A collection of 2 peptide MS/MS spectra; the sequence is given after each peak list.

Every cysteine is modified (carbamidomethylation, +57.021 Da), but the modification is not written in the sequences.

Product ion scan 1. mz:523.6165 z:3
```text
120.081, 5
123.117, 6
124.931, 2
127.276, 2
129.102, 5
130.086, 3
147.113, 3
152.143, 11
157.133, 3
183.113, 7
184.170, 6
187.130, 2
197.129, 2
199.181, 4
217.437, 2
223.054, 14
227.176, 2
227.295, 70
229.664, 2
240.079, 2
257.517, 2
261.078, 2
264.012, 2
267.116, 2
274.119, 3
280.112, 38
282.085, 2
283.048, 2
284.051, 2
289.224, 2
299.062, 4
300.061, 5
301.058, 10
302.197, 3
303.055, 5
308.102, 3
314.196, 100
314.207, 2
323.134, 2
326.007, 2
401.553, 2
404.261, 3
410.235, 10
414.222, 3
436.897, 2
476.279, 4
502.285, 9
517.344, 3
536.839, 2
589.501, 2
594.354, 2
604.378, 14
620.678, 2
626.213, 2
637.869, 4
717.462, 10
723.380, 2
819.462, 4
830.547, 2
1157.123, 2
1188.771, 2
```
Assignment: M[+15.9949]FSDEILLSLTRK (90%)
Calculated mass: 1567.8280 Da | Error: -0.2 ppm
Fragment annotation: immonium F = 120.081; y1-H2O = 129.102; y1-NH3 = 130.086; y1 = 147.113; a2 = 267.116; y3 = 404.261; precursor-CH4SO³⁺ = 502.285; y4 = 517.344; y9²⁺ = 536.839; y10²⁺ = 594.354; y5 = 604.378; b5 = 626.213; y11²⁺ = 637.869; y6 = 717.462; y7 = 830.547

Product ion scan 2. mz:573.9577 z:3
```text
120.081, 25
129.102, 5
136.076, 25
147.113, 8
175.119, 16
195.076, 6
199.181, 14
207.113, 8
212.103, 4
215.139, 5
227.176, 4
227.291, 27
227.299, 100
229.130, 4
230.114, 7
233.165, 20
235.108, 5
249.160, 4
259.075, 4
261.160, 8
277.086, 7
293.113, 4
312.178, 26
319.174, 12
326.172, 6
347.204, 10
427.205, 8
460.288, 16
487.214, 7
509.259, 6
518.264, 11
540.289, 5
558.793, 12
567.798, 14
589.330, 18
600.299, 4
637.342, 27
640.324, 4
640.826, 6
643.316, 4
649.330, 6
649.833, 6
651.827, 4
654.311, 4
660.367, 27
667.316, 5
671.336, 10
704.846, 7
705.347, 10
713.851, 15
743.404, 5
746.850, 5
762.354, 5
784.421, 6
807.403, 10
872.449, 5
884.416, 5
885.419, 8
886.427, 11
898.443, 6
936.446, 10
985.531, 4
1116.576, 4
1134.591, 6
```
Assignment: TQEQLALEM[+15.9949]AELTAR (99%)
Calculated mass: 1718.8509 Da | Error: +0.2 ppm
Fragment annotation: y1 = 175.119; b2-H2O = 212.103; y2-NH3 = 229.130; b2 = 230.114; y3 = 347.204; y4 = 460.288; b4 = 487.214; y5 = 589.330; b5 = 600.299; b6-NH3 = 654.311; y6 = 660.367; b6 = 671.336; y7-CH4SO = 743.404; b7 = 784.421; y7 = 807.403; y8-CH4SO = 872.449; y8 = 936.446; y9-CH4SO = 985.531
Another precursor seems to contribute: EGAIHREELVYELNPLDHR, charge 4, m/z 573.29; its peaks: y2 = 312.178; y3 = 427.205; y4 = 540.289; y5 = 637.342; b10 = 1134.591

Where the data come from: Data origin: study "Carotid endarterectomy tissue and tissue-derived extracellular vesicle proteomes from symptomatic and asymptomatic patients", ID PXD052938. Species of origin: Homo sapiens. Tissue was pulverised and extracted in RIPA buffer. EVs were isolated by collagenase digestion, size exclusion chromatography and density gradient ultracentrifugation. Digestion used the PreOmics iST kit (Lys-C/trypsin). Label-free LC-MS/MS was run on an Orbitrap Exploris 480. Protein digestion was performed with trypsin. The spectra come from Orbitrap Exploris 480, and fragmentation was by HCD.